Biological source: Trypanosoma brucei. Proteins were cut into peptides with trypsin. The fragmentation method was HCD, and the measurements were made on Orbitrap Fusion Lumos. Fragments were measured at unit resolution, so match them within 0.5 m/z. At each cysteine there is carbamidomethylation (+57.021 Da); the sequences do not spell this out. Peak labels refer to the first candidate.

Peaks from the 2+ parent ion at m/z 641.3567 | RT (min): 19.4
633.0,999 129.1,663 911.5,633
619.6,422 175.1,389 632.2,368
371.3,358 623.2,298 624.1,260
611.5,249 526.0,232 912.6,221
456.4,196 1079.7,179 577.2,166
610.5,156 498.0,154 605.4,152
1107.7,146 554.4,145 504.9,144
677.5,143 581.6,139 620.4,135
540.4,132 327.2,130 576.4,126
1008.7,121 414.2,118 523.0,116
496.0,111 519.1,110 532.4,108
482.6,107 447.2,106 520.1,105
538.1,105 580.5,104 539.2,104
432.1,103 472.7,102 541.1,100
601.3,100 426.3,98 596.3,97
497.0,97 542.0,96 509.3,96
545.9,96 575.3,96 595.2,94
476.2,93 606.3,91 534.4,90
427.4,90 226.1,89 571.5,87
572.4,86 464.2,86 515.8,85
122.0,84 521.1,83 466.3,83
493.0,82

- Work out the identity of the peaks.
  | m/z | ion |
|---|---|
| 175.1 | y1 +R |
| 620.4 | y6 |
| 677.5 | y7 +G |
| 911.5 | y9 +PH |
| 456.4 | y9²⁺ |
| 534.4 | y10²⁺ +R |
| 371.3 | b3 +ITR |
| 605.4 | b5 +PH |
| 1008.7 | b10 |
| 1107.7 | b11 +V |
| 632.2 | prec-H2O²⁺ |
| 912.6 | y9 13C |

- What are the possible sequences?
  1. ITRPHGTSGTVR: very high, 99%